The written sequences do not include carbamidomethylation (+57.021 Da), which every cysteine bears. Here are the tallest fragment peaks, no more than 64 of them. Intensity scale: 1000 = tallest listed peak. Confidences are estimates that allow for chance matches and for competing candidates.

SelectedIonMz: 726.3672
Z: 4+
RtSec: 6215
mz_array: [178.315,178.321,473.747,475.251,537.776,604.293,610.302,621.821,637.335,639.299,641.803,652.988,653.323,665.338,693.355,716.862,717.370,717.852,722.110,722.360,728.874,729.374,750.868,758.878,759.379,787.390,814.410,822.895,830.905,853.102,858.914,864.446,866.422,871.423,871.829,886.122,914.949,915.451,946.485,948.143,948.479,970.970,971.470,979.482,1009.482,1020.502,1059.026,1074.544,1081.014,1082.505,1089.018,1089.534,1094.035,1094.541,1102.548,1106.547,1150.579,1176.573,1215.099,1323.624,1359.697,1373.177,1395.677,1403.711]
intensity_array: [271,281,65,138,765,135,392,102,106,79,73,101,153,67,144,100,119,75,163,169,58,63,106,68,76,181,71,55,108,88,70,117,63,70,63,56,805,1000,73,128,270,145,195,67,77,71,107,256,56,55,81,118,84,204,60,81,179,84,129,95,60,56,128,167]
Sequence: DDVKELFVQPASGDAGTAVGAAAYVSHAR (prob. 99%)
Molecular formula: C126H196N36O43; Calculated monoisotopic mass: 2901.4257 Da; Precursor error: +4.8 ppm; Share of listed intensity explained: 73%; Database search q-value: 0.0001
Matched peaks:
637.335 → y13²⁺
758.878 → y16²⁺
830.905 → y18²⁺
866.422 → y19²⁺
914.949 → y20²⁺
610.302 → y20³⁺
652.988 → y21³⁺
787.390 → z7
693.355 → z15²⁺
750.868 → z16²⁺
822.895 → z18²⁺
970.970 → z21²⁺
1020.502 → z22²⁺
1094.035 → z23²⁺
1150.579 → z24²⁺
1215.099 → z25²⁺
853.102 → z26³⁺
886.122 → z27³⁺
946.485 → b8
473.747 → b8²⁺
1074.544 → b9
537.776 → b9²⁺
621.821 → b11²⁺
665.338 → b12²⁺
979.482 → b20²⁺
475.251 → c4
604.293 → c5
717.370 → c6
864.446 → c7
1403.711 → c13
1059.026 → c22²⁺
1094.541 → c23²⁺
1373.177 → c28²⁺
722.110 → prec-NH3⁴⁺
653.323 → y21³⁺ M+1
722.360 → prec-NH3⁴⁺ M+1
759.379 → y16²⁺ M+1
915.451 → y20²⁺ M+1
971.470 → z21²⁺ M+1

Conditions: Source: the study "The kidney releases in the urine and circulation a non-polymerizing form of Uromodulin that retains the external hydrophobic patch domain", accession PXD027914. Experimental condition: organism: Homo sapiens; method: Orbitrap Fusion Lumos, trypsin digest, EThcD. Digestion of the proteins employed trypsin. The fragmentation method was EThcD.